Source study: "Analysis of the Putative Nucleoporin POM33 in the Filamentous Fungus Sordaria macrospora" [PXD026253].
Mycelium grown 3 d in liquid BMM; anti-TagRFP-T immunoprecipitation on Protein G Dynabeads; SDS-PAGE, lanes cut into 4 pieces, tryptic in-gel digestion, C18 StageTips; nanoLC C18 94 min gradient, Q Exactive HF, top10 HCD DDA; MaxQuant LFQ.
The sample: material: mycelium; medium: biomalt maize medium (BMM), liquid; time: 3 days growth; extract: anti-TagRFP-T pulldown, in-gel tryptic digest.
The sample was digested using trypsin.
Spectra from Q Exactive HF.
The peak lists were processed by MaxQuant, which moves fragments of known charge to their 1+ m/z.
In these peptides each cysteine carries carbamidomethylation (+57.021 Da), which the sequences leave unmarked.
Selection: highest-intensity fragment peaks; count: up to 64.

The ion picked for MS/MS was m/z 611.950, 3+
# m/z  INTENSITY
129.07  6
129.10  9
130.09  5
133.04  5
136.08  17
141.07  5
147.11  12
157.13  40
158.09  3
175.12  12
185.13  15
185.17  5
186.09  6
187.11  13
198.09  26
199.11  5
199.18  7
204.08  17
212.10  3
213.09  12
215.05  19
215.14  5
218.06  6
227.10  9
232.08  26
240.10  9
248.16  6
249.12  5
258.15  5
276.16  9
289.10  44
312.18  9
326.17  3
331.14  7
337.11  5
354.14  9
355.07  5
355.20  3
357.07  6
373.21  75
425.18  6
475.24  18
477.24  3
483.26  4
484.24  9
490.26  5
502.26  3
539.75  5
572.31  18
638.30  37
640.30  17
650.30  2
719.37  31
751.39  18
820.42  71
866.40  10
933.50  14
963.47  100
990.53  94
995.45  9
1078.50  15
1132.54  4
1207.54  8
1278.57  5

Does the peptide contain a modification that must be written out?
No.

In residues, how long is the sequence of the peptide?
15 residues in total.

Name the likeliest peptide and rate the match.
AIEQNAEDPDIYYHR
How sure: 0.99

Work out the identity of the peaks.
136.08 [imm. Y], 157.13 [a2], 158.09 [y1-NH3], 175.12 [y1], 185.13 [b2], 312.18 [y2], 326.17 [internal PDI], 475.24 [y3], 539.75 [y8++], 638.30 [y4], 751.39 [y5], 963.47 [y7], 1078.50 [y8], 1207.54 [y9], 1278.57 [y10]